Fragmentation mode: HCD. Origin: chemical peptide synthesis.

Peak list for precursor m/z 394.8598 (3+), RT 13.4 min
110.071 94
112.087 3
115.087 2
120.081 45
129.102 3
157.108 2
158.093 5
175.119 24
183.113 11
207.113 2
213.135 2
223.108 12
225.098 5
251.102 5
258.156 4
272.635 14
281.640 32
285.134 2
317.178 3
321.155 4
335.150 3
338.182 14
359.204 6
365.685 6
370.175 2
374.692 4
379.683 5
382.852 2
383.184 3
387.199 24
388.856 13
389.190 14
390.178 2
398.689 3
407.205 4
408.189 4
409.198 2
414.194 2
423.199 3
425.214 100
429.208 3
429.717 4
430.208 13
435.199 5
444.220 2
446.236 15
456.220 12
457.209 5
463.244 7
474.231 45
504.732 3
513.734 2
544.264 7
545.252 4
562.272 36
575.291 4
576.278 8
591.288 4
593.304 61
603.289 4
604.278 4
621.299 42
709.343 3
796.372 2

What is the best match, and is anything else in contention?
- RTESFHSYR (99%)

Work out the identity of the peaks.
110.07 (H immonium), 112.09 (R-NH3 immonium), 120.08 (F immonium), 157.11 (y1-H2O), 158.09 (y1-NH3), 175.12 (y1), 223.11 (SY-CO internal), 225.10 (HS internal), 251.10 (SY internal), 258.16 (b2), 272.64 (y4-H2O^2+), 281.64 (y4^2+), 285.13 (FH internal), 321.16 (y2-NH3), 338.18 (y2), 359.20 (a3), 370.18 (b3-NH3), 379.68 (b6^2+), 387.20 (b3), 388.86 (parent-H2O^3+), 389.19 (parent-H2O^3+ iso1), 390.18 (y6-NH3^2+), 398.69 (y6^2+), 407.21 (y3-H2O), 408.19 (y3-NH3), 414.19 (b7-H2O^2+), 423.20 (b7^2+), 425.21 (y3), 446.24 (a4), 456.22 (b4-H2O), 457.21 (b4-NH3), 474.23 (b4), 504.73 (b8^2+), 513.73 (y8^2+), 544.26 (y4-H2O), 545.25 (y4-NH3), 562.27 (y4), 593.30 (a5), 603.29 (b5-H2O), 604.28 (b5-NH3), 621.30 (b5), 709.34 (y5), 796.37 (y6)

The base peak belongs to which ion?
For m/z 425.214, the assignment is y3: the last 3 residues (SYR), charge 1+.

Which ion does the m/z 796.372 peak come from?
The ion y6 gives the peak at m/z 796.372; it corresponds to the last 6 residues (SFHSYR), charge 1+.